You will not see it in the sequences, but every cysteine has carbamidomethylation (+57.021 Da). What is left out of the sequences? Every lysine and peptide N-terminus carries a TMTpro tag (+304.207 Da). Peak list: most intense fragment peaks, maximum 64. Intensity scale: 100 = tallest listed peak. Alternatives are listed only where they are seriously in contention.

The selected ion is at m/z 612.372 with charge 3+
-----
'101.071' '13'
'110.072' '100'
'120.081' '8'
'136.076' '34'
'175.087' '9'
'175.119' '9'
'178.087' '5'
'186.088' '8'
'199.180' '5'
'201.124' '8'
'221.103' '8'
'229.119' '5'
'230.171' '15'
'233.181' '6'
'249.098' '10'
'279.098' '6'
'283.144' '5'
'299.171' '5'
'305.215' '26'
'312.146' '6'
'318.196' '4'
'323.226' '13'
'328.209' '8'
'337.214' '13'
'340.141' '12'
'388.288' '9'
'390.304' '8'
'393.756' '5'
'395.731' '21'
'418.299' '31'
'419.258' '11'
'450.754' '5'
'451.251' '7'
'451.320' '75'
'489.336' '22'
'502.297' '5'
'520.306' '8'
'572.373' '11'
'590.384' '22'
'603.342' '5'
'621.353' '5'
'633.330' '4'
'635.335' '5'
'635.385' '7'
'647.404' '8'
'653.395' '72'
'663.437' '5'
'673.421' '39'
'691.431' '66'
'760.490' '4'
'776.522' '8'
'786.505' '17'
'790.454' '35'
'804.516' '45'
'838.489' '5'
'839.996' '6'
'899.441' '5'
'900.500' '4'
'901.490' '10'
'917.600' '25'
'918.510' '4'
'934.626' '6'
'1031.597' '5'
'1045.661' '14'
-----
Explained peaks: y1 +K 451.320, y4 +MAH 790.454, y4++ 395.731, y5 +Q 918.510, y6 +I 1031.597, b1 +L 418.299, b5 804.516, b6 +I 917.600, b7 +Q 1045.661, y5-NH3 901.490, y5-NH3++ 451.251, b5-H2O 786.505, a1 390.304, a5 776.522, SL internal 201.124, immonium Q 101.071, immonium H 110.072, intact tag 305.215
Sequence: LSSLVIQMAHK
Match probability: 70%
Not ruled out: LSSVLIQMAHK, 15%

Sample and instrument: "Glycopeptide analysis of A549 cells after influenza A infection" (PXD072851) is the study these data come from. Recorded for this sample: organism: Homo sapiens; influenza A virus; strain: A549; material: cells; fraction: F14. Cleaved with trypsin. Which fragmentation method? HCD.